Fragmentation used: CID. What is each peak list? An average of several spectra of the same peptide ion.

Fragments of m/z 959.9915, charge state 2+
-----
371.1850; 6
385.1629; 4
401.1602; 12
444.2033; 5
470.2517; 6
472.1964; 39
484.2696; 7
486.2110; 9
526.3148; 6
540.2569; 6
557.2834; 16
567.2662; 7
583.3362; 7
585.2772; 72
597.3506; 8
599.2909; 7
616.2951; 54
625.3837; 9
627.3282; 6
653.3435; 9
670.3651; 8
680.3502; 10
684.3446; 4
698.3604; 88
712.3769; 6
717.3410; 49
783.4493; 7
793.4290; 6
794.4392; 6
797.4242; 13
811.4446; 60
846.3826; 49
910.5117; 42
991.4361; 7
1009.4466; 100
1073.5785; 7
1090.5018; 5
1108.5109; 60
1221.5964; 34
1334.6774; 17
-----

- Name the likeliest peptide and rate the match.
  DVADALLLVYETPEASGR
Reliability: firm, 99%

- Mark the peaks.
  y6	616.2951
y7	717.3410
y8	846.3826
y9	1009.4466
y10	1108.5109
y11	1221.5964
y12	1334.6774
b4	401.1602
b5	472.1964
b6	585.2772
b7	698.3604
b8	811.4446
b9	910.5117
b10	1073.5785
y9-H2O	991.4361
y10-H2O	1090.5018
b6-H2O	567.2662
b7-H2O	680.3502
b8-H2O	793.4290
a5	444.2033
a6	557.2834
a7	670.3651
a8	783.4493
internal-ADAL	371.1850
internal-PEAS	385.1629
b8-H2O 13C	794.4392